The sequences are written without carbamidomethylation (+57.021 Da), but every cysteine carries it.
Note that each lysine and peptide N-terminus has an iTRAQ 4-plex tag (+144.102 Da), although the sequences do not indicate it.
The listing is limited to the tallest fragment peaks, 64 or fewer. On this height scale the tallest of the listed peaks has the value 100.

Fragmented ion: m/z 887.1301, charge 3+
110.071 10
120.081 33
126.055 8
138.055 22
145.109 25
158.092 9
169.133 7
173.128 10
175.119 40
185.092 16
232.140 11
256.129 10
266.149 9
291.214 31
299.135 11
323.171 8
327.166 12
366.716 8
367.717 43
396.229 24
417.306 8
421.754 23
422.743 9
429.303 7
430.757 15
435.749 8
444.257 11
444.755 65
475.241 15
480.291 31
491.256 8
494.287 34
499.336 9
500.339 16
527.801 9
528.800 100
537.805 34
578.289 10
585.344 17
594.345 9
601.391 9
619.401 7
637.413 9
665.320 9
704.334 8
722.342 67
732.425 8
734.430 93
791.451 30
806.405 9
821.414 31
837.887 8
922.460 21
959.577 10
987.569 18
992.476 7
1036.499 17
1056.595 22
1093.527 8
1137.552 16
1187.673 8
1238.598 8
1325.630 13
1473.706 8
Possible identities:
  KTTN(deam)GPVSLFSTTNTVGSSGTTGR (confidence 0.99)
Elemental formula: C106[13C]6H187N31[15N]2O41
Theoretical neutral mass: 2658.3704 Da
Precursor mass error: -0.7 ppm
Intensity explained: 71%
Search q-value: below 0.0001
Neutral mass: 2658.368 Da
Stretches of unproven order: G20-T22
Interpreted peaks: imm. F 120.081; intact tag 145.109; y1-17 158.092; y1 175.119; y2 232.140; b4^2 367.717; b5^2 396.229; b1 417.306; b6-18^2 435.749; b6^2 444.755; y5 491.256; b7^2 494.287; b2-18 500.339; b8-18^2 528.800; b8^2 537.805; y6 578.289; b9-18^2 585.344; b9^2 594.345; b3-18 601.391; b3 619.401; y7 665.320; y8-18 704.334; y8 722.342; b4 734.430; b5 791.451; y9 821.414; y10 922.460; a7 959.577; b7 987.569; y11 1036.499; b8-18 1056.595; y12 1137.552; y13 1238.598; y14 1325.630

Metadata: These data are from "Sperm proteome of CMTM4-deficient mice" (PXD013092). Taxon: Mus musculus. Conditions of this sample: material: sperm; itraq mix: Cmtm4 knockout and wild type. Proteolysis: trypsin. Analysis was carried out on Q Exactive.